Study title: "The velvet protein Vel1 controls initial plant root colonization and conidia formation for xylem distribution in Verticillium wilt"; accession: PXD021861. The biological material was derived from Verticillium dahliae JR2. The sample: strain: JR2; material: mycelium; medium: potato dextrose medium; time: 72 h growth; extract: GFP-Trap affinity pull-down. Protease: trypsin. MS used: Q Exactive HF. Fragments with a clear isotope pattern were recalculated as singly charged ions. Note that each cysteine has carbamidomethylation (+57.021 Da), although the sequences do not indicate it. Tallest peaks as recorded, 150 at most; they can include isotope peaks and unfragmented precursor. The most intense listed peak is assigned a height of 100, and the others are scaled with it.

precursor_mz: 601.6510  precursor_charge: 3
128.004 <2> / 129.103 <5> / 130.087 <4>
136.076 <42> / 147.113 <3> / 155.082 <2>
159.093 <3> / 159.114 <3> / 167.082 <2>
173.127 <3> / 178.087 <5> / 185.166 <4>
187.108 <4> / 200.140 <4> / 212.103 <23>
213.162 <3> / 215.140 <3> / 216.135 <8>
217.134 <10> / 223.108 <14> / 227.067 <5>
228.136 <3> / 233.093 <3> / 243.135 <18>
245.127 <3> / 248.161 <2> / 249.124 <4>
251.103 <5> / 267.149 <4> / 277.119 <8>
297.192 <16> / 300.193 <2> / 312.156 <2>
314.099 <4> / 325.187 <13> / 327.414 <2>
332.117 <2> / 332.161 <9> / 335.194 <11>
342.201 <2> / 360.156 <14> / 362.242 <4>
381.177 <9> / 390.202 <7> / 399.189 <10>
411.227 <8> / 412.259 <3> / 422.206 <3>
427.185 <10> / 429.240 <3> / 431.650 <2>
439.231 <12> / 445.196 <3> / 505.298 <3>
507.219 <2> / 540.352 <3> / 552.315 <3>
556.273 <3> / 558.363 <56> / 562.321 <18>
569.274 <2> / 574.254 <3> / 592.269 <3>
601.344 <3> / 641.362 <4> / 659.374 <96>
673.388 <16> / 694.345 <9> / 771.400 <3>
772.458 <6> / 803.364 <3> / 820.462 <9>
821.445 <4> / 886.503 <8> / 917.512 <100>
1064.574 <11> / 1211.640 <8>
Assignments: y8 at 917.512, y5 at 558.363, immonium Y at 136.076, y6 at 673.388, a2 at 223.108, internal-PFD at 360.156, y9 at 1064.574, internal-DPVS at 399.189, b3-H2O at 332.161, y7 at 820.462, y10 at 1211.640, internal-LEF at 390.202, b2 at 251.103, y1-H2O at 129.103, y3 at 362.242, y1-NH3 at 130.087, b2-H2O at 233.093, internal-PVSK at 412.259, y1 at 147.113, y5-H2O at 540.352, internal-SVL at 300.193, internal-VLE at 342.201, internal-DPV at 312.156
Best hit: YSVLEFFPFDPVSKK
Posterior probability: 99%
Explained intensity: 46%
Cleavages seen: 9 of 14
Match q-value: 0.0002
Residues the ladder does not order: Y1-S2, V3-E5, P11-V12, S13-K14
Probable second peptide in the scan: EDSIFPNINLPGGISTK (3+, m/z 601.32): y2 at 248.161, y3 at 335.194, b4 at 445.196, y5 at 505.298, y6 at 562.321, y7 at 659.374, y8 at 772.458, b7 at 803.364, y9 at 886.503